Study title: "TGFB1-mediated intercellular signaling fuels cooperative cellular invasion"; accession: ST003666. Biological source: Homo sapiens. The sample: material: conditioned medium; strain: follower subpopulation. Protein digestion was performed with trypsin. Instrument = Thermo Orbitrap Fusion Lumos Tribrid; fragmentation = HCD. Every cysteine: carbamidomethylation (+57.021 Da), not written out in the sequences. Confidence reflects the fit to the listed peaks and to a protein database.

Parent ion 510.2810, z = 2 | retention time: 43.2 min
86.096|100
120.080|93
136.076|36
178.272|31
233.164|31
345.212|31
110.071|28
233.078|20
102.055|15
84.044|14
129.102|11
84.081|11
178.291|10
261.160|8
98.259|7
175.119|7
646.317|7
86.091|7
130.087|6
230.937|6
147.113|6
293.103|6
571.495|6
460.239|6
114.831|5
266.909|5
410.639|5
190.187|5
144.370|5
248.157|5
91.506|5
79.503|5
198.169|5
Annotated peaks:
m/z 84.081: immonium K-NH3
m/z 86.096: immonium L/I
m/z 120.080: immonium F
m/z 129.102: y(1)-H2O
m/z 130.087: y(1)-NH3
m/z 147.113: y(1)
m/z 233.164: a(2)
m/z 248.157: y(2)
m/z 261.160: b(2)
m/z 345.212: y(3)
m/z 460.239: y(4)
m/z 646.317: y(5)
Proposed sequence: FLLWDPTK (very strong)
Molecular formula: C51H74N10O12
Theoretical neutral mass: 1018.5488 Da
Explained intensity: 58%
Bonds covered: 6 of 7
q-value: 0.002
Protein: Flavin reductase (NADPH) (BLVRB, P30043)
Neutral mass: 1018.547 Da